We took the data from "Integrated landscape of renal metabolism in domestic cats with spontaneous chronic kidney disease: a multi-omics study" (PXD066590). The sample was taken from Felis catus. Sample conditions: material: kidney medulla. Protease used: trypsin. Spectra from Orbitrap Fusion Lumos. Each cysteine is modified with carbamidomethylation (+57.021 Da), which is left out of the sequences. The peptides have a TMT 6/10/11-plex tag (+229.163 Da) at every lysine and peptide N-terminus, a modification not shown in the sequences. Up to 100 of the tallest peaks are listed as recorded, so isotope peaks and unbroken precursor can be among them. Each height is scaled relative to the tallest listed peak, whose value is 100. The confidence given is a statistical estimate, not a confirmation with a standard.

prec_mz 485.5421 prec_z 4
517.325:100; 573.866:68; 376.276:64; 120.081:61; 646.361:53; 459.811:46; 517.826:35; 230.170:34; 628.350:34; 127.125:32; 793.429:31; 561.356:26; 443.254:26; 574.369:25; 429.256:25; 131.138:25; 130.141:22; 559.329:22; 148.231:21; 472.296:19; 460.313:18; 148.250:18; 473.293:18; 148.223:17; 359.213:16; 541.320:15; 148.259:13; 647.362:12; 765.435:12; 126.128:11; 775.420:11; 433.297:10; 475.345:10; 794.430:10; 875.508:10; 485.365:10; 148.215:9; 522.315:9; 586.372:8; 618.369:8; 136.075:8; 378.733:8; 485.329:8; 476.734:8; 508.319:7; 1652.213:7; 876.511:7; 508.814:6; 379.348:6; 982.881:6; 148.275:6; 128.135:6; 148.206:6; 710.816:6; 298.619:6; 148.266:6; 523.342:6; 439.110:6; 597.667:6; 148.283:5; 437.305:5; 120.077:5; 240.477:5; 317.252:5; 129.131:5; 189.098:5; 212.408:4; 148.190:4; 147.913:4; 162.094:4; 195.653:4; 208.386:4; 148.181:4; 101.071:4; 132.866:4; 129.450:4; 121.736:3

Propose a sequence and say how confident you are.
- ELSSFIDKGQK (confidence 99%)

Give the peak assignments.
101.071 imm. Q, 120.081 imm. F, 126.128 reporter, 127.125 reporter, 128.135 reporter, 129.131 reporter, 130.141 reporter, 131.138 reporter, 230.170 cleaved tag, 359.213 b1, 376.276 y1, 459.811 y4(2+), 460.313 y4(2+)+i, 472.296 b2, 473.293 int. DK, 508.319 y5-H2O(2+), 517.325 y5(2+), 517.826 y5(2+)+i, 541.320 b3-H2O, 559.329 b3, 561.356 y3, 573.866 y6(2+), 574.369 y6(2+)+i, 618.369 a4, 628.350 b4-H2O, 646.361 b4, 647.362 b4+i, 765.435 a5, 775.420 b5-H2O, 793.429 b5, 794.430 b5+i

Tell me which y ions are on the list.
y1, y3, y4, y5 and y6.

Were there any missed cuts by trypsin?
1 left uncut: after K8.

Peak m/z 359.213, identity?
Peak m/z 359.213 -> b1: the first residue (E), charge 1+.

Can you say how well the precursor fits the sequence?
Referenced to the computed m/z of 485.5421, the error is -0.1 ppm.